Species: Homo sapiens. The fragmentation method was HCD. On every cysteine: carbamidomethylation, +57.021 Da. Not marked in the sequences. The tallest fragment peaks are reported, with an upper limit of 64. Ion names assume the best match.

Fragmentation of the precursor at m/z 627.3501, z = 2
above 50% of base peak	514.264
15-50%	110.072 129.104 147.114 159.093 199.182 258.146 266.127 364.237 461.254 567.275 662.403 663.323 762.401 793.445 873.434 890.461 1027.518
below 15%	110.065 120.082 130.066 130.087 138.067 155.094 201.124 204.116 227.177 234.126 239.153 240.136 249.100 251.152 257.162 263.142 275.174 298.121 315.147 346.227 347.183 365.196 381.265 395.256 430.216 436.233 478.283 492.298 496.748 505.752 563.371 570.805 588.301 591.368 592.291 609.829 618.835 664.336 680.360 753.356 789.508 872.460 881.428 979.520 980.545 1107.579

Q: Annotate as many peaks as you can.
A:
y1: 147.11
y2: 275.17
y3: 461.25
y4: 592.29
y6: 762.40
y7: 890.46
y8: 1027.52
y8++: 514.26
y9++: 570.81
b2: 227.18
b3: 364.24
b4: 492.30
b5: 591.37
b6: 662.40
b7: 793.45
b8: 979.52
b9: 1107.58
y1-H2O: 129.10
y1-NH3: 130.09
y2-H2O: 257.16
y2-NH3: 258.15
y7-NH3: 873.43
y8-NH3++: 505.75
b3-H2O: 346.23
a2: 199.18
a5: 563.37
precursor-NH3++: 618.84
internal-LH: 251.15
internal-HQ: 266.13
internal-WQ: 315.15
internal-HQV: 365.20
internal-QVAM: 430.22
internal-HQVA: 436.23
internal-LHQV: 478.28
imm H: 110.07
imm W: 159.09

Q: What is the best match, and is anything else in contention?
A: ILHQVAMWQK
Est. probability: 0.99